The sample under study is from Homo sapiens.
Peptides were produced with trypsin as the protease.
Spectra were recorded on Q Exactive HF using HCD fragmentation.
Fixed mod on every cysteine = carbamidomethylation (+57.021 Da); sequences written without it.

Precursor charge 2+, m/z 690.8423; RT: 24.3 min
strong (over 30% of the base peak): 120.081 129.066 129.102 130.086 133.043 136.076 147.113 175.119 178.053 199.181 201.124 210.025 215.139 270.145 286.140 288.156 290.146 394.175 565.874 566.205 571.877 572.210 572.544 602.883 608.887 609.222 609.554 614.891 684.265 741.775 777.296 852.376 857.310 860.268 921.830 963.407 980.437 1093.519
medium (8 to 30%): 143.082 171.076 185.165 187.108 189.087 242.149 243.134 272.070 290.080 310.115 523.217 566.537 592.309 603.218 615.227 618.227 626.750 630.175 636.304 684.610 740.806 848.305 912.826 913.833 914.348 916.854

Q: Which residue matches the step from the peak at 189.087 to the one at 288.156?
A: Observed difference: 99.069. Matching residue: valine (V). Residue mass: 99.068.

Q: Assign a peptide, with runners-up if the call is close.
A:
* STVLQSELESCK, 90%

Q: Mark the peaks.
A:
m/z 129.102: y1-H2O
m/z 130.086: y1-NH3
m/z 133.043: Imm-C(cam)
m/z 147.113: y1
m/z 171.076: b2-H2O
m/z 189.087: b2
m/z 270.145: b3-H2O
m/z 288.156: b3
m/z 394.175: y3
m/z 523.217: y4
m/z 636.304: y5
m/z 852.376: y7
m/z 963.407: y8-NH3
m/z 980.437: y8
m/z 1093.519: y9

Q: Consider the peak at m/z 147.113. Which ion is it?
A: The identity of the m/z 147.113 peak is y1: the last residue (K), charge 1+.

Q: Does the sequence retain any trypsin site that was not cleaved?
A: Missed sites: 0.

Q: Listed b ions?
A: b2 and b3.

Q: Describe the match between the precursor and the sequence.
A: That is an error of +7.1 ppm, since the calculated m/z is 690.8374.